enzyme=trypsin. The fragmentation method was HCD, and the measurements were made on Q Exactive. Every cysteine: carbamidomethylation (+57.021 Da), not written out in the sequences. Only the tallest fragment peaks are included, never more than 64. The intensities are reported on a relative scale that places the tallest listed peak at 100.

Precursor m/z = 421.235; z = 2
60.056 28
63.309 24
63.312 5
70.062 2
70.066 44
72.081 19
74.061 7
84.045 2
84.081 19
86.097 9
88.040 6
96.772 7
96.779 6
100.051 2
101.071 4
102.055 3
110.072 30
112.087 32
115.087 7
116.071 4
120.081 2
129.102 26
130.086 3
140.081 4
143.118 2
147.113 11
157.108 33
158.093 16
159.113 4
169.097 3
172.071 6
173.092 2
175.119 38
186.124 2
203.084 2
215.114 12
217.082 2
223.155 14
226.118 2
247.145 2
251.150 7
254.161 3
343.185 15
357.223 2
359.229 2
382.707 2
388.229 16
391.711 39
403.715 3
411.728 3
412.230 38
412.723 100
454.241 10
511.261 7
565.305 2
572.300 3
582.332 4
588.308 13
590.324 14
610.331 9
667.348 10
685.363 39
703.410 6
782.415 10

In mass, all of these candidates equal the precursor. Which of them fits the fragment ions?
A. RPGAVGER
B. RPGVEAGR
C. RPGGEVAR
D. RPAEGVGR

D, that is, RPAEGVGR. Count of matched b and y ions: 6 for A, 7 for B, 6 for C and 10 for D.

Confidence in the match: 0.99
Interpreted peaks:
70.066  imm(P)
72.081  imm(V)
84.045  imm(E-H2O)
102.055  imm(E)
112.087  imm(R-NH3)
157.108  y1-H2O
158.093  y1-NH3
169.097  int. PA
175.119  y1
215.114  y2-NH3
254.161  b2
343.185  y7 2+
388.229  y4
412.230  p-H2O 2+
412.723  p-NH3 2+
454.241  b4
511.261  b5
582.332  a6
588.308  y6
610.331  b6
667.348  b7
685.363  y7